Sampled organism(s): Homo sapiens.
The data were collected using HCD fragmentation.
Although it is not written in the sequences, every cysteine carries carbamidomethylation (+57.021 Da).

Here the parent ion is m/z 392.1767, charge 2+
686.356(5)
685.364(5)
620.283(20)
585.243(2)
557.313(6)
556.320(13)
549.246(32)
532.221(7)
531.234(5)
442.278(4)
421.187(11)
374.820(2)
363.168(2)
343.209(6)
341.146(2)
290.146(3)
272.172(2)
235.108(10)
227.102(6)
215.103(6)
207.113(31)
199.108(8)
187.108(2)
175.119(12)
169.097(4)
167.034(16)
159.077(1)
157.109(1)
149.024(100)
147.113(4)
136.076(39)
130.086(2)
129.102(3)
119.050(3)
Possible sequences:
1) YAQMDR: very strong, 99%
Molecular formula: C32H50N10O11S | Calculated monoisotopic mass: 782.3381 Da | Precursor mass error: +0.9 ppm | Bonds covered: 5 of 5 | Protein match: T-complex protein 1 subunit delta (CCT4, P50991) | Position in protein: 269-274 | Stretches of unproven order: none
Fragment assignments: Imm-Y 136.076, y1-H2O 157.109, y1 175.119, a2 207.113, b2 235.108, y2 290.146, b3 363.168, y3 421.187, y4-H2O 531.234, y4-NH3 532.221, y4 549.246, y5 620.283